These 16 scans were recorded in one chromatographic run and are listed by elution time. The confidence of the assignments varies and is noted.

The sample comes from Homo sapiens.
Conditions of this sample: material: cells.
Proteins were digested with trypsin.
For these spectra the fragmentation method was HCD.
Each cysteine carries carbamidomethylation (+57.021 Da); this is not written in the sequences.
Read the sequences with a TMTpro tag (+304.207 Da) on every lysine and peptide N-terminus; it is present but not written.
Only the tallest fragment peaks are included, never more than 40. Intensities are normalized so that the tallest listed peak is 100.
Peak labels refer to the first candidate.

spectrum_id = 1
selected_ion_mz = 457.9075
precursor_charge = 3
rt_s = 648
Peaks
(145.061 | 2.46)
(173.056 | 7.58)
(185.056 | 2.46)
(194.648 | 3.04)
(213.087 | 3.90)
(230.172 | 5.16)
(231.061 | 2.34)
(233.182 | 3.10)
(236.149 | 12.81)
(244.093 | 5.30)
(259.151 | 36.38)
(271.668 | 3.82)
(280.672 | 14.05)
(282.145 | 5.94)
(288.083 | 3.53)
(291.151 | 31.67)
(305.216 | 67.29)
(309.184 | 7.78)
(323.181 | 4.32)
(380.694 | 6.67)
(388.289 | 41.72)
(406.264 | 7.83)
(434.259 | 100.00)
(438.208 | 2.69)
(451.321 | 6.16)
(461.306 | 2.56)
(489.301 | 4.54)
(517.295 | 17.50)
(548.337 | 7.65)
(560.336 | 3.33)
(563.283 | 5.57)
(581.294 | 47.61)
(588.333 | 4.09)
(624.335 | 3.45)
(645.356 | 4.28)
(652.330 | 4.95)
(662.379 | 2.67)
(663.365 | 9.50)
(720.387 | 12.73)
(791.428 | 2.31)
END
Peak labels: internal GD-CO = 145.061, internal GD = 173.056, internal AGD = 244.093, whole tag = 305.216, y3-H2O(2+) = 323.181, a1 = 406.264, b1 = 434.259, y1 = 451.321, b2-CH4SO = 517.295, y2 = 548.337, b2-H2O = 563.283, b2 = 581.294, b3-CH4SO = 588.333, a3 = 624.335, y3-H2O = 645.356, b3 = 652.330, y3 = 663.365, y4 = 720.387, y5 = 791.428
Hits: {"EM[+15.9949]AGDN[-17.0265]K": "75%"}
Neutral mass: 1370.701 Da

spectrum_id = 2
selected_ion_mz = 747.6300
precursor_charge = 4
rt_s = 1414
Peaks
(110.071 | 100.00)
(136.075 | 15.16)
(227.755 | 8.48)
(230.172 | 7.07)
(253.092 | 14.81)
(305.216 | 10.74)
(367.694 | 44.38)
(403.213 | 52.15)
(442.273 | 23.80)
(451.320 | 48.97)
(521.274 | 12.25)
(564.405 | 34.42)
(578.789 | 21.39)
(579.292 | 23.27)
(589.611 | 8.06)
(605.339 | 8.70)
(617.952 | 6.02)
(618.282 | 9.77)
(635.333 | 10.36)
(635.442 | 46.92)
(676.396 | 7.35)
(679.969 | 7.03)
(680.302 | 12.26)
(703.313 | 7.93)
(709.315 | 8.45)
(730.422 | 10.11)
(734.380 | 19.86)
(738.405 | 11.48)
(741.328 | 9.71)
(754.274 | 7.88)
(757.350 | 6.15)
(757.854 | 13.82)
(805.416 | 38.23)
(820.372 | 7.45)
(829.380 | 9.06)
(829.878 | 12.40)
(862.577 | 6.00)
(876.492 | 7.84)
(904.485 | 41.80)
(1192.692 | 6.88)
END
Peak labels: imm(H) = 110.071, imm(Y) = 136.075, internal HD = 253.092, whole tag = 305.216, b3(2+) = 367.694, b4(2+) = 403.213, b1 = 442.273, y1 = 451.320, b6(2+) = 521.274, y2 = 564.405, b7(2+) = 578.789, b7(2+)+i = 579.292, b2 = 605.339, b15(3+) = 617.952, b15(3+)+i = 618.282, y3 = 635.442, b17(3+) = 679.969, b17(3+)+i = 680.302, b3 = 734.380, b11(2+) = 757.350, b11(2+)+i = 757.854, b4 = 805.416, b13-H2O(2+) = 820.372, b13(2+) = 829.380, b13(2+)+i = 829.878, y5 = 862.577, a5 = 876.492, b5 = 904.485, y9 = 1192.692
Hits: {"HYEAVHDAGNDSGHGGESNLALK picked at isotope +1": "98%"}
Formula: C115[13C]14H198N34[15N]4O43; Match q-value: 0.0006; Protein match: Early endosome antigen 1 (EEA1, Q15075); Protein positions: 59-81; Neutral mass: 2986.491 Da (M+1 peak)

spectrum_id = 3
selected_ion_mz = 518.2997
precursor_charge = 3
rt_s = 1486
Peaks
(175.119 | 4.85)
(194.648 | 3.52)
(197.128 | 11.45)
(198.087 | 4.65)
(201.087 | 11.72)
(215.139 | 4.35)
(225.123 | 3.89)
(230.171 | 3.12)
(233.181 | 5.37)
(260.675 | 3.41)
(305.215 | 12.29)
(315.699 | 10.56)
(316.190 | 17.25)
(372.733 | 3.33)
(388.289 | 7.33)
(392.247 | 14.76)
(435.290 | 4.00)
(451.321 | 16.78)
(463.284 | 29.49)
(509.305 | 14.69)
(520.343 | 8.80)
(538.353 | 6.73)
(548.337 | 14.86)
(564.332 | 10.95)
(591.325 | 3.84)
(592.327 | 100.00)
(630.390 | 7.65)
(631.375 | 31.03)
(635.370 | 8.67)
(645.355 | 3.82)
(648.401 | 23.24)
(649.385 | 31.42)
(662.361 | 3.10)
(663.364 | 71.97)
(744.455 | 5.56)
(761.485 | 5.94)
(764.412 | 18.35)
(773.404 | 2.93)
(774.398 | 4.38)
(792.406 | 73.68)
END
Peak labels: internal QS[-18.0106] = 198.087, internal AE = 201.087, y2(2+) = 260.675, whole tag = 305.215, y3-H2O(2+) = 315.699, y3-NH3(2+) = 316.190, y4-NH3(2+) = 372.733, b1 = 392.247, a2 = 435.290, y1 = 451.321, b2 = 463.284, y2 = 520.343, a3 = 564.332, b3 = 592.327, y3-H2O = 630.390, y3-NH3 = 631.375, a4 = 635.370, b4-H2O = 645.355, y3 = 648.401, b4 = 663.364, y4-NH3 = 744.455, y4 = 761.485, a5 = 764.412, b5-H2O = 774.398, b5 = 792.406
Hits: {"SAEAELQS[-18.0106]K": "85%"}
Formula: C55[13C]14H115N13[15N]4O22; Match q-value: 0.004; Protein match: Plectin (PLEC, Q15149); Protein positions: 1710-1718; Neutral mass: 1551.877 Da

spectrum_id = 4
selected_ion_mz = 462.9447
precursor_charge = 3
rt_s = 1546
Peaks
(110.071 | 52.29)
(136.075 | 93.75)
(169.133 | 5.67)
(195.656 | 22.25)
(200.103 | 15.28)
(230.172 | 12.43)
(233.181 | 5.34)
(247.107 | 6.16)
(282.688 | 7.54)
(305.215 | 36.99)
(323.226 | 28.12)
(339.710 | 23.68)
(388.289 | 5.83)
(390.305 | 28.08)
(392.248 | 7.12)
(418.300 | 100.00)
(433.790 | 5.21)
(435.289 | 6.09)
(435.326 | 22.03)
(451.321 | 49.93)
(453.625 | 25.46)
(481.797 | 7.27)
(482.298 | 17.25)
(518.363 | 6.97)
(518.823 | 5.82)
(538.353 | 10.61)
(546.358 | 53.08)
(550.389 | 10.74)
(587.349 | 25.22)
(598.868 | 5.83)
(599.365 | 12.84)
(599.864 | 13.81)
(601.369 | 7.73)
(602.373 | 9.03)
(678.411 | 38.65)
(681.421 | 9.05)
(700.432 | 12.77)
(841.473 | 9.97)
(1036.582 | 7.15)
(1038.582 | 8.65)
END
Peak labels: imm(Y) = 136.075, whole tag = 305.215, y4(2+) = 339.710, a1 = 390.305, b1 = 418.300, y1 = 451.321, a2 = 518.363, y2 = 538.353, b2 = 546.358, y4 = 678.411, a3 = 681.421, y5 = 841.473
Hits: {"IQYGT[-18.0106]SK": "85%"}
Formula: C51[13C]14H105N11[15N]4O17; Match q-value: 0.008; Protein match: SWI/SNF-related matrix-associated actin-dependent regulator of chromatin subfamily A member 1 (SMARCA1, P28370); Protein positions: 940-946; Neutral mass: 1385.812 Da

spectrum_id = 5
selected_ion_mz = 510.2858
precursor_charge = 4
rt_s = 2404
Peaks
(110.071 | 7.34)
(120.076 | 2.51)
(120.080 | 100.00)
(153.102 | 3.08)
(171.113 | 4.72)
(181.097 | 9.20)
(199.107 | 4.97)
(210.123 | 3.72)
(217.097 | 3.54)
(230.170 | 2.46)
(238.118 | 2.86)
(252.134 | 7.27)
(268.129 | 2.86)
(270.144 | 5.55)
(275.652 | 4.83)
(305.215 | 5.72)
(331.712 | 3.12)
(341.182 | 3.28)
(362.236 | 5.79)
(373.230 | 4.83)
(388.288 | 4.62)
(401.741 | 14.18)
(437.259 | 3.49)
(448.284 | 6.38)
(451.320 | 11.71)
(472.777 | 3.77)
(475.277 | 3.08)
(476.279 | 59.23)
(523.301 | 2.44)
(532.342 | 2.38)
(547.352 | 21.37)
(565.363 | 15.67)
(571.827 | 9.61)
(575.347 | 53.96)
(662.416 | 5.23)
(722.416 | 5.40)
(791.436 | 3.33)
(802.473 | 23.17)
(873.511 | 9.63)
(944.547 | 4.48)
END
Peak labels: imm(F) = 120.080, internal T[-18.0106]P-CO = 153.102, internal PT-CO = 171.113, internal T[-18.0106]P = 181.097, internal PT = 199.107, internal GT[-18.0106]P = 238.118, internal PTA-H2O = 252.134, internal PTA = 270.144, whole tag = 305.215, y3(2+) = 331.712, internal PTAA = 341.182, b1 = 362.236, y4(2+) = 373.230, y5(2+) = 401.741, y6(2+) = 437.259, a2 = 448.284, y1 = 451.320, y7(2+) = 472.777, b2 = 476.279, y8(2+) = 523.301, a3 = 547.352, y2 = 565.363, y9(2+) = 571.827, b3 = 575.347, y3 = 662.416, b4 = 722.416, b5-H2O = 791.436, y5 = 802.473, y6 = 873.511, y7 = 944.547
Hits: {"GNVFSSPTAAGT[-18.0106]PNK": "90%"}
Formula: C78[13C]14H146N20[15N]4O27; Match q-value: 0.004; Protein match: Caldesmon (CALD1, Q05682); Protein positions: 719-733; Neutral mass: 2037.114 Da

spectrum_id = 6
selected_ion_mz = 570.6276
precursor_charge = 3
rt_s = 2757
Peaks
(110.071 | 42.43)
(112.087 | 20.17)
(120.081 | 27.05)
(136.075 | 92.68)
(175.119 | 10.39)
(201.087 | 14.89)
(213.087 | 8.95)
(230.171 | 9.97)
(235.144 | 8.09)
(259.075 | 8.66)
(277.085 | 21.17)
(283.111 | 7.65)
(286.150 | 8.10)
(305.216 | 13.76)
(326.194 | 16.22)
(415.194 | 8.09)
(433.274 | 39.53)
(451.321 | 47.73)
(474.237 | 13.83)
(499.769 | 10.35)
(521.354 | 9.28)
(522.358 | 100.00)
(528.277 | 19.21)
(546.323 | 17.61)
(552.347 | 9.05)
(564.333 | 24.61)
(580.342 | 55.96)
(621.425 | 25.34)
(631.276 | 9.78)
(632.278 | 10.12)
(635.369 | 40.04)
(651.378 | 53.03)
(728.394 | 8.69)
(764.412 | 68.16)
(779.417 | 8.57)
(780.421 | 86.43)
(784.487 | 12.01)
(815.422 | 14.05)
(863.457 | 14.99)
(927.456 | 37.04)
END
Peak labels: imm(R-NH3) = 112.087, y1 = 175.119, y2 = 286.150, whole tag = 305.216, y3 = 415.194, y4 = 528.277, b3-H2O = 546.323, b3 = 564.333, b4 = 635.369, y6 = 728.394, b5 = 764.412, y7 = 815.422
Hits: {"TGTAEMSSILEE[-18.0106]R": "70%", "TGTAEMSSILE[-18.0106]ER": "20%"}
Protein match: ATP synthase F(1) complex subunit alpha, mitochondrial (ATP5F1A, P25705); Protein positions: 46-58; Neutral mass: 1708.861 Da

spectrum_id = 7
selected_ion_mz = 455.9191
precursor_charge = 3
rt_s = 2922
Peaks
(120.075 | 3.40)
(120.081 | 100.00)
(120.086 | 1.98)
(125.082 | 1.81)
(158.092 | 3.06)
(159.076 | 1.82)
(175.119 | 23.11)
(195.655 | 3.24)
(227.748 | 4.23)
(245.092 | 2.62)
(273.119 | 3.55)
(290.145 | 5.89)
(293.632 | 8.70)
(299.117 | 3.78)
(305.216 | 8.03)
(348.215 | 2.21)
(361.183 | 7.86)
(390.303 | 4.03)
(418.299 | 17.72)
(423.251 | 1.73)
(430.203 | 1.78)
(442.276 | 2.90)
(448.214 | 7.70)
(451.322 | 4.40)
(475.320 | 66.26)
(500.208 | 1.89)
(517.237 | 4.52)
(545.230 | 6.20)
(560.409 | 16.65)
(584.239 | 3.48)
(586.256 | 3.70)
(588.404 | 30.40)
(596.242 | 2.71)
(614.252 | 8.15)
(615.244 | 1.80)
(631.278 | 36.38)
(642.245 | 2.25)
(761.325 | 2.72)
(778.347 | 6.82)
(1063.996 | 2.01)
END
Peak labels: imm(F) = 120.081, y1-NH3 = 158.092, internal SA = 159.076, y1 = 175.119, y2-NH3 = 273.119, y2 = 290.145, whole tag = 305.216, y3 = 361.183, a1 = 390.303, b1 = 418.299, y4-H2O = 430.203, y4 = 448.214, b2 = 475.320, y5-NH3 = 500.208, y5 = 517.237, a3 = 560.409, b3 = 588.404, y6-NH3 = 614.252, y6 = 631.278, y7-NH3 = 761.325, y7 = 778.347
Hits: {"IGLFNS[-18.0106]SADR": "80%", "IGLFNSS[-18.0106]ADR": "10%"}
Protein match: Glycogen [starch] synthase, muscle (GYS1, P13807); Protein positions: 463-472; Neutral mass: 1364.735 Da

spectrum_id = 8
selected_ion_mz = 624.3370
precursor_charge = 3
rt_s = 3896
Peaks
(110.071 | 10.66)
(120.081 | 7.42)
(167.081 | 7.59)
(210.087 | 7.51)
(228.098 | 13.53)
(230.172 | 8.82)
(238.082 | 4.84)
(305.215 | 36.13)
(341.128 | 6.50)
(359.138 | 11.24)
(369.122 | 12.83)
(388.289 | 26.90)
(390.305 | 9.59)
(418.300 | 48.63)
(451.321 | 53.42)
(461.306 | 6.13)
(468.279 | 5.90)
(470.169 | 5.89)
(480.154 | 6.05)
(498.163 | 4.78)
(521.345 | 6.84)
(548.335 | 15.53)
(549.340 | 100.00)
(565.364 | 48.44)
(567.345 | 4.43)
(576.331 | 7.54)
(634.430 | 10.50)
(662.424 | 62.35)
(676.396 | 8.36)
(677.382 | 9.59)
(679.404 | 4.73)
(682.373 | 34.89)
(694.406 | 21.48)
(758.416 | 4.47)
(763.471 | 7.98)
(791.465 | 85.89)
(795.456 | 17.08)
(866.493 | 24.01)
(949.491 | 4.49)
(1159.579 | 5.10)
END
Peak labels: whole tag = 305.215, a1 = 390.305, b1 = 418.300, y1 = 451.321, a2 = 521.345, y2-NH3 = 548.335, b2 = 549.340, y2 = 565.364, a3 = 634.430, b3 = 662.424, y3-H2O = 676.396, y3-NH3 = 677.382, y3 = 694.406, a4 = 763.471, b4 = 791.465, y4 = 795.456, y6 = 949.491, b8-H2O = 1159.579
Hits: {"LMIEMD[-18.0106]GTENK": "70%", "LMIEMDGT[-18.0106]ENK": "15%"}
Protein match: Alpha-enolase (ENO1, P06733); Protein positions: 93-103; Neutral mass: 1869.989 Da

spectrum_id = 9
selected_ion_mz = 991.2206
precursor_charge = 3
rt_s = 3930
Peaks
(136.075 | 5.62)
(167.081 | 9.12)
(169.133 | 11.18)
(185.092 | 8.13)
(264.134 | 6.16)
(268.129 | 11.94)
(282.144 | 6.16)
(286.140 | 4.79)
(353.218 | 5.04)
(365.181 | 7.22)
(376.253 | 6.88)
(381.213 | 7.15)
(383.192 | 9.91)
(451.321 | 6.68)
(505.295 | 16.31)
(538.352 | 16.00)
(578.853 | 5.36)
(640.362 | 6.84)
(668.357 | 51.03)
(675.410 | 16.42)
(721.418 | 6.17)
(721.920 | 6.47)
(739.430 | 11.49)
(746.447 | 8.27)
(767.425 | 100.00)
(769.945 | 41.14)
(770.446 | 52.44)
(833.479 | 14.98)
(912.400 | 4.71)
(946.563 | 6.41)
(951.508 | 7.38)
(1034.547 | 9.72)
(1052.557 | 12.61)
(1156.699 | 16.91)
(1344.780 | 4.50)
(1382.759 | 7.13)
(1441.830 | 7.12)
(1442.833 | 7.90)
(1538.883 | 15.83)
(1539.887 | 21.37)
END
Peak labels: imm(Y) = 136.075, internal PS-H2O = 167.081, internal PS = 185.092, internal PSP-H2O = 264.134, internal PST-H2O = 268.129, internal PSP = 282.144, internal PST = 286.140, b1 = 376.253, internal PSPV = 381.213, internal PSTP = 383.192, y1 = 451.321, b2 = 505.295, y2 = 538.352, y8(2+) = 578.853, a3 = 640.362, b3 = 668.357, y3 = 675.410, y11(2+) = 721.418, y11(2+)+i = 721.920, a4 = 739.430, y4 = 746.447, b4 = 767.425, y12(2+) = 769.945, y12(2+)+i = 770.446, y5 = 833.479, y6 = 946.563, b6 = 951.508, b7-H2O = 1034.547, b7 = 1052.557, y8 = 1156.699, y10 = 1344.780, y11 = 1441.830, y11+i = 1442.833, y12 = 1538.883, y12+i = 1539.887
Hits: {"AEYVPSTPSPVPPSTPLLSAHSK picked at isotope +1": "99%"}
Formula: C123[13C]14H218N28[15N]4O40; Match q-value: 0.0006; Protein match: Angiomotin (AMOT, Q4VCS5); Protein positions: 834-856; Neutral mass: 2970.640 Da (M+1 peak)

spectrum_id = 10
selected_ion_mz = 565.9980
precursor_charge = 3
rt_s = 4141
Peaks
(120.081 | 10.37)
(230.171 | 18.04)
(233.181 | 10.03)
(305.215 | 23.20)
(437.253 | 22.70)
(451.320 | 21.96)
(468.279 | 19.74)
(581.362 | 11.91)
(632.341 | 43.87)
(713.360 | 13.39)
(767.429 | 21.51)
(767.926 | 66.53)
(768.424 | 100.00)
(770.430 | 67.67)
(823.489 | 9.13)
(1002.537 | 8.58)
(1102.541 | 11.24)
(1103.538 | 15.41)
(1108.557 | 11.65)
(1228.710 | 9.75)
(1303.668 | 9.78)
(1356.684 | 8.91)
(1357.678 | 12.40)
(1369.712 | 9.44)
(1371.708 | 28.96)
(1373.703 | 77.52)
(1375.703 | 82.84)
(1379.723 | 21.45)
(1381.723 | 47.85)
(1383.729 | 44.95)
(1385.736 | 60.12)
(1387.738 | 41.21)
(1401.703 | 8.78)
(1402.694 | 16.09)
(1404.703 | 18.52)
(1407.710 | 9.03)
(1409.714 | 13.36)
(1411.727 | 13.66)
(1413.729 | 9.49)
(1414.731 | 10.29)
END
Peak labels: whole tag = 305.215, y5(2+) = 437.253, y1 = 451.320, b1 = 468.279, b2 = 581.362, b4 = 823.489, y6 = 1002.537, y8 = 1228.710
Hits: {"YIIEGLTEK and a sodium ion in place of a proton (+21.982 Da), position not fixed by the fragments": "40%"}
Neutral mass: 1694.972 Da

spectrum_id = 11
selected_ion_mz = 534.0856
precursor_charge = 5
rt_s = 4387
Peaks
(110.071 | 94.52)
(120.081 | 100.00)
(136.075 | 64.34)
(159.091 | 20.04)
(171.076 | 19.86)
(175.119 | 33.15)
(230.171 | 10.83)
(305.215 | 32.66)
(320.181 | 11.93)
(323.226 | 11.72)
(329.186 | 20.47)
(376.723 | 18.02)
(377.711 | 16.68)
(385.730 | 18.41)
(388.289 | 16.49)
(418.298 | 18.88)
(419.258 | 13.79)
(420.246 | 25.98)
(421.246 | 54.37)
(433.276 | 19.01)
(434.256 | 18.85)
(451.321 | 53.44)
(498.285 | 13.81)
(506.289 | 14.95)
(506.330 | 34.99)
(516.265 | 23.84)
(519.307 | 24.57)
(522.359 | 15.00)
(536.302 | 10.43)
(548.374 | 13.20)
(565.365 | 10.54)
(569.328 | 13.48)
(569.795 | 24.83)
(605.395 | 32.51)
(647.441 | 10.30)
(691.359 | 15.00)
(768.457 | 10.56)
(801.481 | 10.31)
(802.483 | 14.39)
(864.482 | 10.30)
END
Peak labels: imm(H) = 110.071, imm(F) = 120.081, whole tag = 305.215, b3-H2O(2+) = 320.181, b3(2+) = 329.186, b4-H2O(2+) = 376.723, b4(2+) = 385.730, b1 = 419.258, b5(2+) = 421.246, y1 = 451.321, b7-H2O(2+) = 519.307, y2 = 565.365, y7(2+) = 569.795, y10(2+) = 691.359
Hits: {"NHTLALTETGSVFAFGENK and a sodium ion in place of a proton (+21.982 Da), position not fixed by the fragments": "40%"}
Neutral mass: 2665.392 Da

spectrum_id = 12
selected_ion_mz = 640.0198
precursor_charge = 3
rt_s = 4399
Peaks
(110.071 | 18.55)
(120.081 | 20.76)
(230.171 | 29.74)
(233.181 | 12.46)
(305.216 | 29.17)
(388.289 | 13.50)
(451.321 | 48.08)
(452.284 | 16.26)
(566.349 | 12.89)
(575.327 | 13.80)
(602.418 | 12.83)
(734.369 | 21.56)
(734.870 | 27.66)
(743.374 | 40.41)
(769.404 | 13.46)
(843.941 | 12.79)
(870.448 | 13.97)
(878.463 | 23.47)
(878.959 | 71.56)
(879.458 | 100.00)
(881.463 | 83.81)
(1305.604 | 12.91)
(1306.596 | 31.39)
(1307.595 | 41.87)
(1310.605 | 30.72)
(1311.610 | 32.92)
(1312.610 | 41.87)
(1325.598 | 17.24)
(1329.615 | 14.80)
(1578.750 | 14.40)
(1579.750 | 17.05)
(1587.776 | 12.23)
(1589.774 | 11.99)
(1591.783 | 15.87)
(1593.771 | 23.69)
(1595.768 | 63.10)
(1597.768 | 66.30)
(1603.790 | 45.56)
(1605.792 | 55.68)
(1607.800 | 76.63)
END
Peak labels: imm(F) = 120.081, whole tag = 305.216, y1 = 451.321, b1 = 452.284, y7(2+) = 575.327, b4 = 769.404, b5 = 870.448
Hits: {"FSTETTFLVDK and a sodium ion in place of a proton (+21.982 Da), position not fixed by the fragments": "40%"}
Neutral mass: 1917.038 Da

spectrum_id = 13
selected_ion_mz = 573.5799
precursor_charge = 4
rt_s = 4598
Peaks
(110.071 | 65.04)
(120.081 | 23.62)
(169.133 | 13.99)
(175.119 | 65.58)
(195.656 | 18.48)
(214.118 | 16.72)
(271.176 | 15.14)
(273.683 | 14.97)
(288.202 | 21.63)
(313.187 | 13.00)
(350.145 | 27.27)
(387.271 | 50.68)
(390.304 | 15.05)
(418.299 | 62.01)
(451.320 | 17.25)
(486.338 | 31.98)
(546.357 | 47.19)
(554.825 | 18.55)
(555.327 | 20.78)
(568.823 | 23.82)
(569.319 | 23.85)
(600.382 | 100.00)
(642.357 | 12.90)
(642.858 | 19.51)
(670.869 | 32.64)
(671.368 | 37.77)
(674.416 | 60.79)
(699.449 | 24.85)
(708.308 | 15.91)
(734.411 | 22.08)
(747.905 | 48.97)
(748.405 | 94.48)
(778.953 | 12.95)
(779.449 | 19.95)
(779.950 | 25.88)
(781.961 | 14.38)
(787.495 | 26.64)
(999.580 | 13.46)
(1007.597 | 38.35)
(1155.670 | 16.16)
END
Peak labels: imm(H) = 110.071, imm(F) = 120.081, y1 = 175.119, internal VN = 214.118, y2-NH3 = 271.176, y2 = 288.202, internal VNV = 313.187, internal PDH = 350.145, y3 = 387.271, a1 = 390.304, b1 = 418.299, y4 = 486.338, b2 = 546.357, b7(2+) = 568.823, y11-NH3(2+) = 569.319, y5 = 600.382, b8(2+) = 642.357, b8(2+)+i = 642.858, b9(2+) = 670.869, b9(2+)+i = 671.368, b3 = 674.416, y6 = 699.449, b11(2+) = 747.905, b11(2+)+i = 748.405, b4 = 787.495, b6 = 999.580, y10 = 1007.597
Hits: {"IQQLPDHFGPGPVNVVLR picked at isotope +1": "99%"}
Formula: C99[13C]7H169N27[15N]2O27; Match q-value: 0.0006; Protein match: Sex comb on midleg-like protein 2 (SCML2, Q9UQR0); Protein positions: 376-393; Neutral mass: 2290.290 Da (M+1 peak)

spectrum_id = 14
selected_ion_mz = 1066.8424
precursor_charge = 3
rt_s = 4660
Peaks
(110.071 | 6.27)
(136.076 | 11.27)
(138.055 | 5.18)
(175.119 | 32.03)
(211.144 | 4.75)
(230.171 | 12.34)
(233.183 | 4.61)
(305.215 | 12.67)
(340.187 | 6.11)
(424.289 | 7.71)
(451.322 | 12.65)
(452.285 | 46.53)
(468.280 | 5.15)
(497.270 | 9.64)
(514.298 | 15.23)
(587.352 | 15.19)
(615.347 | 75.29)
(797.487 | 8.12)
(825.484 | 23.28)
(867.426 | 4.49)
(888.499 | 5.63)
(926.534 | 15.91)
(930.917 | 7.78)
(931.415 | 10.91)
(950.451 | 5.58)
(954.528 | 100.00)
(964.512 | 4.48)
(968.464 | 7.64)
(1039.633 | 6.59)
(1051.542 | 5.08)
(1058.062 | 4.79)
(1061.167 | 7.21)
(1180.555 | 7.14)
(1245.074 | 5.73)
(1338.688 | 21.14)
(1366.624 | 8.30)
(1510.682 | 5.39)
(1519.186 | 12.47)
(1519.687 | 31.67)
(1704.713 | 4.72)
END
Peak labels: imm(Y) = 136.076, y1 = 175.119, whole tag = 305.215, b1 = 468.280, y4-NH3 = 497.270, y4 = 514.298, y8 = 964.512, y9 = 1051.542, parent-NH3(3+) = 1061.167, y12 = 1338.688
Hits: {"YNEENYGVVSTYDSSLSSYTVPLER + a sodium ion in place of a proton (+21.982 Da) (site open)": "40%"}
Neutral mass: 3197.505 Da

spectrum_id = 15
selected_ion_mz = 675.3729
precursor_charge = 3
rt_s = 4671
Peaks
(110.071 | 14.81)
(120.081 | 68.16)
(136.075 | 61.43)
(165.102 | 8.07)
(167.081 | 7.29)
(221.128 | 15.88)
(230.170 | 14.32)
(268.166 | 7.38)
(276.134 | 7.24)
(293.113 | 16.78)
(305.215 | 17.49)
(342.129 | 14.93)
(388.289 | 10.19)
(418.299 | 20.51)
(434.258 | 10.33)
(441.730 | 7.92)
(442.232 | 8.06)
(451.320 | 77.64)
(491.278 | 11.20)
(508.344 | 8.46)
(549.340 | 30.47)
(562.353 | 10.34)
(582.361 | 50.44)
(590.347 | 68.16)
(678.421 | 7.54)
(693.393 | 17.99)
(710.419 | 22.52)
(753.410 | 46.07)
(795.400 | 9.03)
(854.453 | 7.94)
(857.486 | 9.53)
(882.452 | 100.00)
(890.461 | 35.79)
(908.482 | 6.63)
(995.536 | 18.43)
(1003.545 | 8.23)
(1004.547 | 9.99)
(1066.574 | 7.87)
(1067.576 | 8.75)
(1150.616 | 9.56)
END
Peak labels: imm(F) = 120.081, imm(Y) = 136.075, internal FQ = 276.134, internal YE = 293.113, whole tag = 305.215, b1 = 434.258, y1 = 451.320, b2 = 491.278, a3 = 562.353, y2 = 582.361, b3 = 590.347, y3-NH3 = 693.393, y3 = 710.419, b4 = 753.410, a5 = 854.453, y4 = 857.486, b5 = 882.452, b6 = 995.536, b7 = 1066.574, b7+i = 1067.576
Hits: {"EGVYELATFQMK": "99%"}
Formula: C80[13C]14H148N16[15N]4O26S; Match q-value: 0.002; Protein match: Protein NipSnap homolog 3A (NIPSNAP3A, Q9UFN0); Protein positions: 143-154; Neutral mass: 2023.097 Da

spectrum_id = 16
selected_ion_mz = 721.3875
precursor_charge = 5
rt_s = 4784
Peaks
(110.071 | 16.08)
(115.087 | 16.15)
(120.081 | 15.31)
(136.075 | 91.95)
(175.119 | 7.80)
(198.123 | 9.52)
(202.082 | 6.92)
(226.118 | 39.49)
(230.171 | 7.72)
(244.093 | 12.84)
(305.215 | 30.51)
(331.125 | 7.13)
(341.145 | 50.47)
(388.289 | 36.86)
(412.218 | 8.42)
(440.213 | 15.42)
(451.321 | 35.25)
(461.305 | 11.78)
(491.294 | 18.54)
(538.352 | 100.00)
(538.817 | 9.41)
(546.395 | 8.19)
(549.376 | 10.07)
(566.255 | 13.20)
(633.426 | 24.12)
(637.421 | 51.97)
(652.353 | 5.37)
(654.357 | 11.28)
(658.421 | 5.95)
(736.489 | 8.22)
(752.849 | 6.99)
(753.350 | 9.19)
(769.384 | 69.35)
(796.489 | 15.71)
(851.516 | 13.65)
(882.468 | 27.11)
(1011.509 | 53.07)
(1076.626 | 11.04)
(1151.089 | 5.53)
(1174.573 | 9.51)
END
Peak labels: imm(Y) = 136.075, internal PQ-CO = 198.123, internal SN = 202.082, internal PQ = 226.118, internal NE = 244.093, whole tag = 305.215, internal SNE = 331.125, internal PQD = 341.145, internal PQDV = 440.213, y1 = 451.321, b1 = 491.294, y2 = 538.352, y7(2+) = 538.817, internal LK = 546.395, internal PQPQD = 566.255, internal SLK = 633.426, y3 = 637.421, b2 = 654.357, internal KPQ = 658.421, y4 = 736.489, b3 = 769.384, internal YSLK = 796.489, y5 = 851.516, b4 = 882.468, b5 = 1011.509, y7 = 1076.626, b6 = 1174.573
Hits: {"WYDLEYSNEYSLKPQPQDVVSK picked at isotope +2": "95%"}
Formula: C147[13C]21H253N31[15N]6O49; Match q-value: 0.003; Protein match: CCAAT/enhancer-binding protein zeta (CEBPZ, Q03701); Protein positions: 183-204; Neutral mass: 3601.901 Da (M+2 peak)